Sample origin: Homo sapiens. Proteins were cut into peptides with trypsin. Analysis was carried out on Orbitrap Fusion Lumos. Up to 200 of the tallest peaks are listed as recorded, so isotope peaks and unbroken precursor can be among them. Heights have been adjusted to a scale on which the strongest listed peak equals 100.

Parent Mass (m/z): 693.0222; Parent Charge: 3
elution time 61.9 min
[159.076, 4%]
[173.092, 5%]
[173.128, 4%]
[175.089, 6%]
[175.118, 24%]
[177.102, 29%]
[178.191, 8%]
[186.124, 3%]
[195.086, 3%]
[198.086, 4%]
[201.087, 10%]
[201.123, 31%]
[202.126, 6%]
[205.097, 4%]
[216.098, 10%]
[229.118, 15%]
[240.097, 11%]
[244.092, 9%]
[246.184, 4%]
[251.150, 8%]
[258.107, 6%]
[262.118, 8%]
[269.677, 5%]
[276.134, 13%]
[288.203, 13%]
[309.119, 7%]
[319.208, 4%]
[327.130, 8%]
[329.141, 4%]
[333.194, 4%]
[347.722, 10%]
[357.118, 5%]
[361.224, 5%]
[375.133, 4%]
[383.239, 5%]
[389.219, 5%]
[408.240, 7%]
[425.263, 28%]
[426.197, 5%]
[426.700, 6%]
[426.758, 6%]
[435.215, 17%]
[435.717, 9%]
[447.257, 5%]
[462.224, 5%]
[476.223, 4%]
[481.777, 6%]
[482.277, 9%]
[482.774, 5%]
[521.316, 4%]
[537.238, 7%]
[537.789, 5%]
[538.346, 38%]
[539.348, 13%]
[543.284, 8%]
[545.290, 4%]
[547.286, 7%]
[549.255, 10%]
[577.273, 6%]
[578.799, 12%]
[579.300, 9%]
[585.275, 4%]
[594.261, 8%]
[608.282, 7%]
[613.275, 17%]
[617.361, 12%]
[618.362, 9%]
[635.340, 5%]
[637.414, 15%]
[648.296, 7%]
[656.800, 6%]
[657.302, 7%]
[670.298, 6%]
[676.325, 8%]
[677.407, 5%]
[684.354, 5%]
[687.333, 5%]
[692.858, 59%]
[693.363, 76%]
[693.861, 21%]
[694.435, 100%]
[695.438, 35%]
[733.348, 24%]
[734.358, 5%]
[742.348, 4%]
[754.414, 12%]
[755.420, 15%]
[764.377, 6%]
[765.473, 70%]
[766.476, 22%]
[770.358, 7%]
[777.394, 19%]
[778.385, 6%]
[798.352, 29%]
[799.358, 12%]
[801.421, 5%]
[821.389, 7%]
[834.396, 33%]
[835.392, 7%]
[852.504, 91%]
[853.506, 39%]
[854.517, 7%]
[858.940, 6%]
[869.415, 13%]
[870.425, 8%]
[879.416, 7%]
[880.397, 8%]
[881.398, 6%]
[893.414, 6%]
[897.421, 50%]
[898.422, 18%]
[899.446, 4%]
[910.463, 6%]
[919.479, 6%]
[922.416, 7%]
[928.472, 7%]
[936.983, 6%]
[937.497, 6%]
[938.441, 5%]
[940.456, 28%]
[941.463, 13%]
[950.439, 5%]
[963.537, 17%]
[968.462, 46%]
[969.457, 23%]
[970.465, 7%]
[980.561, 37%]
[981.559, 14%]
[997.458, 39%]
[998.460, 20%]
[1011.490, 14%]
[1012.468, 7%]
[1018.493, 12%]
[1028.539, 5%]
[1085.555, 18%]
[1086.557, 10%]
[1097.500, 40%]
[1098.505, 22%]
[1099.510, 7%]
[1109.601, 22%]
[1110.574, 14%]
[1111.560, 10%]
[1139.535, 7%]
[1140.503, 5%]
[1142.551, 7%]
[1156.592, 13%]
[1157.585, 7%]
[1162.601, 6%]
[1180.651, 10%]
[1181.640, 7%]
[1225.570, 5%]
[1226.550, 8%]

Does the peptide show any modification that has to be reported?
No, nothing to report.

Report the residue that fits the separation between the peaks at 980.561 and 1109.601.
The gap amounts to 129.040; the matching residue is glutamate (E) at residue mass 129.043.

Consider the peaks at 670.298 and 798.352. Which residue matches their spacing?
The distance between the peaks is 128.054, which fits the residue mass of glutamine (Q), 128.059.

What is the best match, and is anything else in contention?
GFGVDHGQVAEQSAGVLHLR, probability 0.99

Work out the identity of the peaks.
159.076 = internal SA, 173.092 = internal AE-CO, 175.118 = y1, 177.102 = a2, 195.086 = internal HG, 198.086 = internal QS-H2O, 201.087 = internal AE, 205.097 = b2, 216.098 = internal QS, 240.097 = internal EQ-H2O, 251.150 = internal LH, 258.107 = internal EQ, 262.118 = b3, 269.677 = y4++, 288.203 = y2, 319.208 = y5++, 347.722 = y6++, 383.239 = y7++, 408.240 = y3-NH3, 425.263 = y3, 426.758 = y8++, 481.777 = y9-H2O++, 482.277 = y9-NH3++, 482.774 = y9-NH3++ iso1, 521.316 = y4-NH3, 538.346 = y4, 539.348 = y4 iso1, 549.255 = b11++, 585.275 = a6, 613.275 = b6, 637.414 = y5, 648.296 = b13-NH3++, 656.800 = b13++, 657.302 = b13++ iso1, 670.298 = b7, 677.407 = y6-NH3, 765.473 = y7, 766.476 = y7 iso1, 770.358 = b16++, 798.352 = b8, 799.358 = b8 iso1, 801.421 = y15++, 852.504 = y8, 853.506 = y8 iso1, 854.517 = y8 iso2, 858.940 = y16++, 879.416 = b9-H2O, 880.397 = b9-NH3, 881.398 = b9-NH3 iso1, 897.421 = b9, 898.422 = b9 iso1, 928.472 = y18-NH3++, 936.983 = y18++, 950.439 = b10-H2O, 963.537 = y9-NH3, 968.462 = b10, 969.457 = b10 iso1, 970.465 = b10 iso2, 980.561 = y9, 981.559 = y9 iso1, 1097.500 = b11, 1098.505 = b11 iso1, 1099.510 = b11 iso2, 1109.601 = y10, 1180.651 = y11, 1225.570 = b12
Probable second peptide in the scan: ENMAYTVEC(+57.02)LR (2+, m/z 693.31): 244.092 = b2, 375.133 = b3, 577.273 = y4, 777.394 = y6, 940.456 = y7, 1011.490 = y8